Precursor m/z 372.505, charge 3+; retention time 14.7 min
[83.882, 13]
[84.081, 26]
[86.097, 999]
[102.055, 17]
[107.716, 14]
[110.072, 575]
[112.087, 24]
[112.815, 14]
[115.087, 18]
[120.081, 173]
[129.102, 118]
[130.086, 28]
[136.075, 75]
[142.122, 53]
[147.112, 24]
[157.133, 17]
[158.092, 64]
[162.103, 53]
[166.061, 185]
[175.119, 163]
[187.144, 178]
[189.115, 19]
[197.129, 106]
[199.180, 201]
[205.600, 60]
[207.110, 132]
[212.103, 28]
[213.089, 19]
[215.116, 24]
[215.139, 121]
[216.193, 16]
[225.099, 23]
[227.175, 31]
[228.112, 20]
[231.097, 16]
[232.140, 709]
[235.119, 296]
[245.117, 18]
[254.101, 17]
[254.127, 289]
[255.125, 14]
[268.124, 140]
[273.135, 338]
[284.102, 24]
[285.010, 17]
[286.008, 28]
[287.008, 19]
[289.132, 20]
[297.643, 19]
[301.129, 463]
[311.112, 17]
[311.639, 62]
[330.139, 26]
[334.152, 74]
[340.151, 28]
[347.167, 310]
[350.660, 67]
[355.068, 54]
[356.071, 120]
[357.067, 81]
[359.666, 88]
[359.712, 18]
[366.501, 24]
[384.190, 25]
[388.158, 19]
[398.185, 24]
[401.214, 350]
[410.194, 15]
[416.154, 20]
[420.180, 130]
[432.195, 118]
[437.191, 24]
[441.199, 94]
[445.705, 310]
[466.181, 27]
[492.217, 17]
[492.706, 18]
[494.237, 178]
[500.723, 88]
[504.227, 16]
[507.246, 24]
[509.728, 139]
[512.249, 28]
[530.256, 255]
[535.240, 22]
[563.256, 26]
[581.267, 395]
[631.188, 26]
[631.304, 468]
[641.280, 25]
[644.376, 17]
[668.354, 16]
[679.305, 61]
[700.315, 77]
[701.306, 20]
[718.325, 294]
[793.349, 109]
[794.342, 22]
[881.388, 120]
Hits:
- PHYHSFDGR (confidence 99%)
Elemental formula: C50H66N16O14; Calculated monoisotopic mass: 1114.4944 Da; Bonds covered: 8 of 8; From protein: IgGFc-binding protein (FCGBP, Q9Y6R7); Protein's organism: Homo sapiens; Precursor neutral mass: 1114.493 Da
Marked peaks: imm(H) 110.072, imm(R-NH3) 112.087, imm(F) 120.081, imm(Y) 136.075, y1-NH3 158.092, y1 175.119, y2-NH3 215.116, int HS 225.099, y2 232.140, b2 235.119, b4++ 268.124, int HY-CO 273.135, int HY 301.129, b5++ 311.639, y3-NH3 330.139, y3 347.167, y6-H2O++ 350.660, y6++ 359.666, prec-H2O+++ 366.501, b3 398.185, y7-H2O++ 432.195, y7++ 441.199, y4 494.237, y8-H2O++ 500.723, a4 507.246, y8++ 509.728, b4 535.240, y5-H2O 563.256, y5 581.267, y6-H2O 700.315, y6-NH3 701.306, y6 718.325, y7 881.388

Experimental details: Cleavage enzyme: trypsin.